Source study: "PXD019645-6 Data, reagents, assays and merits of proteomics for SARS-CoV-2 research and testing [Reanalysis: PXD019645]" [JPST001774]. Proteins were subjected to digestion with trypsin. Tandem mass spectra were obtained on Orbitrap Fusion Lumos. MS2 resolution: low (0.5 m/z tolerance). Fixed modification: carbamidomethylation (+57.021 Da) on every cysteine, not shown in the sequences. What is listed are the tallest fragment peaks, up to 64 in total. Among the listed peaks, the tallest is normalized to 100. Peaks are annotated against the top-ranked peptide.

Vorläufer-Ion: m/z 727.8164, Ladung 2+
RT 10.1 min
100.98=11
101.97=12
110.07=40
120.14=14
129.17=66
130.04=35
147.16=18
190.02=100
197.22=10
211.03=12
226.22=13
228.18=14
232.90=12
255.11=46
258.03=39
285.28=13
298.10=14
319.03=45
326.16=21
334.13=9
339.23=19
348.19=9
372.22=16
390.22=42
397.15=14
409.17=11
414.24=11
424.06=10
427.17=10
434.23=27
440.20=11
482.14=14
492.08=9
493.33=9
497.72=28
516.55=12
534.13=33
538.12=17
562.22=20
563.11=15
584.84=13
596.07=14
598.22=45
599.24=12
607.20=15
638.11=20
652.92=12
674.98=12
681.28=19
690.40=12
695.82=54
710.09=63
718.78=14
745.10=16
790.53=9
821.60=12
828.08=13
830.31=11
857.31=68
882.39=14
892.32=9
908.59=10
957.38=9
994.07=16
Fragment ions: 147.16 (y1 +K); 434.23 (y4 +GTE); 710.09 (y6 +FE); 857.31 (y7 +F); 497.72 (y8^2+ +H); 190.02 (b1 +[Acetyl]-M[Oxidation]); 319.03 (b2 +E); 390.22 (b3 +A); 598.22 (b5 +AH); 745.10 (b6 +F); 892.32 (b7 +F); 129.17 (y1-18); 372.22 (b3-18); 718.78 (precursor-18^2+); 110.07 (immonium H); 120.14 (immonium F); 599.24 (b5 iso1)
Suggested sequence: [Acetyl]-M[Oxidation]EAAHFFEGTEK [99%]
Elemental formula: C64H91N15O22S | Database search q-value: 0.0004 | Observed mass: 1453.618 Da | Stretches of unproven order: G9-E11